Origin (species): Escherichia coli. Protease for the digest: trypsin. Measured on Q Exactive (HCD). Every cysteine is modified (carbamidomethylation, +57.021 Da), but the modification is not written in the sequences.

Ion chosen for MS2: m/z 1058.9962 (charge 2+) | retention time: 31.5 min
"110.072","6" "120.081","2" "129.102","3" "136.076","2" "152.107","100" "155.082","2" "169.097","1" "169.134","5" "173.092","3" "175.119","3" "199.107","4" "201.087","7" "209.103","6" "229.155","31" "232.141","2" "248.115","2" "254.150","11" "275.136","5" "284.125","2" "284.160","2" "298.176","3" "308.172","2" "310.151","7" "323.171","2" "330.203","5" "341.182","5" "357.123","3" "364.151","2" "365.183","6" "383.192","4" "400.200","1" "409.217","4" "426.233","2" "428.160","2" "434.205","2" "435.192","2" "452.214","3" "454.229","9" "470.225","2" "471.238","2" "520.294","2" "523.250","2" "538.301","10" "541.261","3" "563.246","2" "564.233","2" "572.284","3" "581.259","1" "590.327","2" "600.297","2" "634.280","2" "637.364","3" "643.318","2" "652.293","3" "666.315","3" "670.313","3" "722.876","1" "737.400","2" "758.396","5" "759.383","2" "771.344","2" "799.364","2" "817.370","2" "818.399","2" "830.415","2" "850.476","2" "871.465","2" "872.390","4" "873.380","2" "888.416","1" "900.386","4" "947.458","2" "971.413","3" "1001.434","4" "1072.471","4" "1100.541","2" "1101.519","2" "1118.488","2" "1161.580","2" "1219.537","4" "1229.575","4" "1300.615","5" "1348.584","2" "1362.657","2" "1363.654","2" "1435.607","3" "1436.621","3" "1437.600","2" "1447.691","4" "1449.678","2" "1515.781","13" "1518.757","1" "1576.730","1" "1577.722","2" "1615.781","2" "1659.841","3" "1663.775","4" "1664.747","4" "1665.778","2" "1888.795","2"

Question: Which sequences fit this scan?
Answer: AEGK[Crotonyl]SEFAENDAYVHATPL [high]

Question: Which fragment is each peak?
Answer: imm(H) (110.07) | imm(F) (120.08) | imm(Y) (136.08) | a2 (173.09) | b2 (201.09) | y2 (229.16) | int VHA (308.17) | int HAT (310.15) | int GK[Crotonyl]S-H2O (323.17) | y3 (330.20) | int GK[Crotonyl]S (341.18) | int SEF (364.15) | int EGK[Crotonyl]-H2O (365.18) | int EGK[Crotonyl] (383.19) | int YVH (400.20) | int VHAT (409.22) | a4 (426.23) | b4 (454.23) | int EGK[Crotonyl]S (470.23) | int AYVH (471.24) | y5-H2O (520.29) | b5-H2O (523.25) | y5 (538.30) | b5 (541.26) | y6 (637.36) | b6-H2O (652.29) | b6 (670.31) | b7-H2O (799.36) | b7 (817.37) | y8 (871.47) | b8 (888.42) | y10 (1100.54) | y11 (1229.58) | y12 (1300.62) | y13 (1447.69) | y14 (1576.73) | y14 M+1 (1577.72) | y15 (1663.78)

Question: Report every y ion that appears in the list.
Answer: y2, y3, y5, y6, y8, y10, y11, y12, y13, y14 and y15.

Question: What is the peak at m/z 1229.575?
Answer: m/z 1229.575 is assigned as y11, that is, the last 11 residues (ENDAYVHATPL), charge 1+.

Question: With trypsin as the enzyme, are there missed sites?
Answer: No missed cleavages.